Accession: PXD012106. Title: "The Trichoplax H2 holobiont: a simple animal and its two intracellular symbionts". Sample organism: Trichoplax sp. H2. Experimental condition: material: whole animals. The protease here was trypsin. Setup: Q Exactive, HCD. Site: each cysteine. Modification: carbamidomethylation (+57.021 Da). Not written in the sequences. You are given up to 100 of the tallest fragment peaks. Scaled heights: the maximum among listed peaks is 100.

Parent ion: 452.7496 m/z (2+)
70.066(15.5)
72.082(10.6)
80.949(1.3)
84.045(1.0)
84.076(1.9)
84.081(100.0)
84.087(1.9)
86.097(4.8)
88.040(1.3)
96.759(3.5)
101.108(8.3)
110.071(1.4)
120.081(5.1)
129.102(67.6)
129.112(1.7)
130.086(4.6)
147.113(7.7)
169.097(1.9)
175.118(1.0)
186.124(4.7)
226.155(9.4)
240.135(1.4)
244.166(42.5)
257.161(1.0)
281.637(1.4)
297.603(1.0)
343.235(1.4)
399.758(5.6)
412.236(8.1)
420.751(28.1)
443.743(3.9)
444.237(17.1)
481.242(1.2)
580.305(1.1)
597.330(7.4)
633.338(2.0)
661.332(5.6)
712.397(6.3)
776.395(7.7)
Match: KGASAM(+15.99)VPK - 0.99
Mods: oxidation on M6
Formula: C38H69N11O12S
Monoisotopic mass: 903.4848 Da
Backbone bonds with an ion: 6 of 8
Protein: TCTP domain-containing protein (TRIADDRAFT_36985, B3RLY3)
Location: 113-121
Observed mass: 903.485 Da
Stretches of unproven order: S4-M6
Interpreted peaks: imm. K-NH3 (84.08), y1-H2O (129.10), y2 (244.17), parent-CH4SO^2 (420.75), parent-NH3^2 (444.24), imm. P (70.07), imm. V (72.08), y2-H2O (226.16), a1 (101.11), y8 (776.40), y1 (147.11), y8-CH4SO (712.40), b7 (661.33), b2 (186.12), y1-NH3 (130.09), parent-H2O^2 (443.74), a7 (633.34), b2-NH3 (169.10), b3-NH3 (240.14), b6^2 (281.64), y3 (343.24), b3 (257.16)